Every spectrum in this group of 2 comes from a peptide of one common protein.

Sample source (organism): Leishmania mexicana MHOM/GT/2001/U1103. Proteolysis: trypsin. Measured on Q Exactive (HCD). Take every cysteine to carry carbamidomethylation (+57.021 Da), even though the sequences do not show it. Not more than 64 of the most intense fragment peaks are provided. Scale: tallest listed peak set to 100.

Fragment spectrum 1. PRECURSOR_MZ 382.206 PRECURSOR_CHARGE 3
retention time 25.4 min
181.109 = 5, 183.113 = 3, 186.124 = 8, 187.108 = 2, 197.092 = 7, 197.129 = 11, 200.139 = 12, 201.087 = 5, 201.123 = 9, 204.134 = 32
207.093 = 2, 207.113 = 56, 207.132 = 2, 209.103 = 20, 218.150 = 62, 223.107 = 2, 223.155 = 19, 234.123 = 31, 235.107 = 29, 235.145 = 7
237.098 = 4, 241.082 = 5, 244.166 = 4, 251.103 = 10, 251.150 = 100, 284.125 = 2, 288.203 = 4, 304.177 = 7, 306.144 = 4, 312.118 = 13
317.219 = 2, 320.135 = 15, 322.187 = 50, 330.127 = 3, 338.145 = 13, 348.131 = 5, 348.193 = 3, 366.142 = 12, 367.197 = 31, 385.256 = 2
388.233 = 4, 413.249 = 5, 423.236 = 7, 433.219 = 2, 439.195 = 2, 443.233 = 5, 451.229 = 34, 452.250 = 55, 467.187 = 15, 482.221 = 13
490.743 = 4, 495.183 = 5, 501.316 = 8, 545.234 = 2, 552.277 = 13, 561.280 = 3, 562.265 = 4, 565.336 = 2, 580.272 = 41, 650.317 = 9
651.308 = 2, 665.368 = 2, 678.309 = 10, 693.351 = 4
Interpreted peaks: 218.15 y(2) +AK, 452.25 y(4) +AY, 565.34 y(5) +I, 251.15 b(2) +LH, 322.19 b(3) +A, 451.23 b(4) +E, 580.27 b(5) +E, 693.35 b(6) +I, 200.14 y(2)-H2O, 201.12 y(2)-NH3, 304.18 b(3)-H2O, 433.22 b(4)-H2O, 562.27 b(5)-H2O, 490.74 b(9)-H2O++, 223.16 a(2), 423.24 a(4), 552.28 a(5), 181.11 int. HA-CO, 201.09 int. AE, 207.11 int. AY-CO, 209.10 int. HA, 235.11 int. AY, 306.14 int. AYA, 312.12 int. AEE-H2O, 320.14 int. HAE-H2O, 330.13 int. AEE, 338.15 int. HAE, 348.19 int. IAY, 467.19 int. HAEE
Interpretation: LHAEEIAYAK (0.99)

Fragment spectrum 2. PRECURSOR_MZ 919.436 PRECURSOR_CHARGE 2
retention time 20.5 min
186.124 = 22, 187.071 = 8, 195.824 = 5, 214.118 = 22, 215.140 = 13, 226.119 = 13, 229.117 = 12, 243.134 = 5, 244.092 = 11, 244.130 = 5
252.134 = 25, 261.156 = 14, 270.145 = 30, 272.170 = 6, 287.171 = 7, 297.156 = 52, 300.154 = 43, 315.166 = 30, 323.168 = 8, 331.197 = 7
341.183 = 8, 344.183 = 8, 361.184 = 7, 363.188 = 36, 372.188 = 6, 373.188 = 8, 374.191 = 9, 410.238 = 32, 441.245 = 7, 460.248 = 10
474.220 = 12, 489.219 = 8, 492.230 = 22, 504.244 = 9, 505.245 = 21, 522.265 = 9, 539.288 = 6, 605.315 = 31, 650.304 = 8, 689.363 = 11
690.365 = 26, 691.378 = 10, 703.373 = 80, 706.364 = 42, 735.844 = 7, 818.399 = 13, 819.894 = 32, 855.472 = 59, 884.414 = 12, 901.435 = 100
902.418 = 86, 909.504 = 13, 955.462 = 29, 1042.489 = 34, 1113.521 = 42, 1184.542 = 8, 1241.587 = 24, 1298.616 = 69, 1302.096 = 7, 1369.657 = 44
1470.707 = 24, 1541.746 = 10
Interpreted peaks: 361.18 y(3) +ADR, 460.25 y(4) +V, 703.37 y(7) +GSV, 818.40 y(8) +D, 955.46 y(9) +H, 1042.49 y(10) +S, 1113.52 y(11) +A, 1184.54 y(12) +A, 1241.59 y(13) +G, 1298.62 y(14) +G, 1369.66 y(15) +A, 1470.71 y(16) +T, 735.84 y(16)++, 1541.75 y(17) +A, 819.89 y(18)++ +P, 297.16 b(4), 522.27 b(7)-H2O, 226.12 int. ATA-H2O, 244.13 int. ATA, 252.13 int. PAT-H2O, 270.15 int. PAT, 341.18 int. APAT
Interpretation: GAAPATAGGAASHDGSVVADR (0.90)

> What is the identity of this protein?
Uncharacterized protein (LMXM_26_1120, E9AY91).

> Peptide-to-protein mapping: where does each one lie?
GAAPATAGGAASHDGSVVADR (70-90), LHAEEIAYAK (431-440).

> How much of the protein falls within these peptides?
Out of 463 residues, 31; that is 7%.